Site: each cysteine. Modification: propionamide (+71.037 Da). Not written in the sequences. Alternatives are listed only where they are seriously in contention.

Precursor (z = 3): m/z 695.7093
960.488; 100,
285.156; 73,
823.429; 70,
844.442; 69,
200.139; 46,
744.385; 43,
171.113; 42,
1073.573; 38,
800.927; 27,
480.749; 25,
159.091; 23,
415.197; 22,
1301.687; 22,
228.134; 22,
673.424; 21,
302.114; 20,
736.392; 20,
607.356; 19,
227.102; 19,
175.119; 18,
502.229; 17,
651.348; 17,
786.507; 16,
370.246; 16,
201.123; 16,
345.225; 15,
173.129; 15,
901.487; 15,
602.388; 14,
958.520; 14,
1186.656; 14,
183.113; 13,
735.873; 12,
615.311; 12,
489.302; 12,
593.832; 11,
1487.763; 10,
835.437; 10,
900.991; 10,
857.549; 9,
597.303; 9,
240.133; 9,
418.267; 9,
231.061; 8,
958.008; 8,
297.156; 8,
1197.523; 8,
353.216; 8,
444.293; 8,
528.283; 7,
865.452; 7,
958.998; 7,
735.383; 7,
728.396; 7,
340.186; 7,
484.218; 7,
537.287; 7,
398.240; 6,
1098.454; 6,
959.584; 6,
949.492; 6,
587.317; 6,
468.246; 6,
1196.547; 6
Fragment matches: 159.09 (imm(W)); 171.11 (b_2); 173.13 (int(IS-CO)); 175.12 (y_1); 183.11 (int(IS-H2O)); 200.14 (int(LN-CO)); 201.12 (int(IS)); 228.13 (int(LN)); 285.16 (b_3); 302.11 (int(WD)); 345.23 (y_3); 370.25 (a_4); 398.24 (b_4); 415.20 (int(LWD)); 444.29 (y_4); 468.25 (b_5-NH3); 480.75 (y_8(2+)); 502.23 (int(SLWD)); 528.28 (y_9-H2O(2+)); 537.29 (y_9(2+)); 593.83 (y_10(2+)); 607.36 (y_5); 651.35 (y_11(2+)); 735.38 (y_12-H2O(2+)); 735.87 (y_12-NH3(2+)); 736.39 (y_6); 744.39 (y_12(2+)); 800.93 (y_13(2+)); 823.43 (y_7); 835.44 (y_14-H2O(2+)); 844.44 (y_14(2+)); 900.99 (y_15(2+)); 901.49 (y_15(2+) isotope); 949.49 (y_16-NH3(2+)); 958.01 (y_16(2+)); 960.49 (y_8); 1073.57 (y_9); 1186.66 (y_10); 1301.69 (y_11); 1487.76 (y_12)
Best candidate: GLNISLWDLLHSEYVGLR
ID confidence: 0.99
Precursor error: +0.3 ppm; Intensity explained: 80%; Protein: Epiplakin 1 (EPPK1, A0A3Q1LMV9); Position in protein: 1463-1480; Species: Bos taurus; Order not shown by the fragments: G1-L2, G16-L17
Likely also present: NDANPETHAFVTSPEIVTALAIAGTLK (4+), giving 418.27 (y_4); 489.30 (y_5); 602.39 (y_6); 673.42 (y_7); 786.51 (y_8); 857.55 (y_9)

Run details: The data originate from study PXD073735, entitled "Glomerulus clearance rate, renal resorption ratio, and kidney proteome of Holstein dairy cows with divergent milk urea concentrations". organism=Bos taurus. Experimental condition: strain: German Holstein; material: kidney cortex and medulla; medium: total mixed ration, 15% crude protein. Digestion enzyme: trypsin. Mass spectrometer used: Q Exactive HF.